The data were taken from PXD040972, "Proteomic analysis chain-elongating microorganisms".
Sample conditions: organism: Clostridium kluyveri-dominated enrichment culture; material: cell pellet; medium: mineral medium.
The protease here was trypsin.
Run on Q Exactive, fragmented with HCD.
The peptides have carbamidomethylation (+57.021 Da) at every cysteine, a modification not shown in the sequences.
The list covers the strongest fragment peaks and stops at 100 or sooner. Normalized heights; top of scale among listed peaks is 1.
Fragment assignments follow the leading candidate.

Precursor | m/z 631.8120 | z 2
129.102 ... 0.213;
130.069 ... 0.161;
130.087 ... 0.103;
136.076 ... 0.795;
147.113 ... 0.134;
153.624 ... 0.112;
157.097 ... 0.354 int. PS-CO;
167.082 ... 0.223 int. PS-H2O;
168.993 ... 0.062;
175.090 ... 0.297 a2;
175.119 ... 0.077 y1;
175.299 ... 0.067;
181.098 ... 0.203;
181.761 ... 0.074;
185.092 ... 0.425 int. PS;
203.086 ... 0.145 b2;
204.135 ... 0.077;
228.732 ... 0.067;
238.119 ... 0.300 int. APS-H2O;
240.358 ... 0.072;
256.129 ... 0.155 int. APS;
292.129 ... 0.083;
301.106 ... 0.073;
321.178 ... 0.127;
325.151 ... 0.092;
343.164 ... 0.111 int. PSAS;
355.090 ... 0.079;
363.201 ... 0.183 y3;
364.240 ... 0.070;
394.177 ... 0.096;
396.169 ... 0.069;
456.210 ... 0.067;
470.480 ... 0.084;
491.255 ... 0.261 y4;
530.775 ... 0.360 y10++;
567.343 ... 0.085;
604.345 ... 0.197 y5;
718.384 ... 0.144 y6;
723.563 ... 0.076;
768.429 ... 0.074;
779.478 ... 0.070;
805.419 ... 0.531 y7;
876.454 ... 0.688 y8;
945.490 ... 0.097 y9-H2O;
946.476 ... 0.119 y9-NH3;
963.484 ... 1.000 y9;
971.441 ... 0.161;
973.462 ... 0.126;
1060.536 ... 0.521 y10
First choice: MAPSASNLQSTR (0.99)
Mods: none | Chemical formula: C50H87N17O19S | Cleavages seen: 9 of 11 | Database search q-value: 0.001 | Measured neutral mass: 1261.609 Da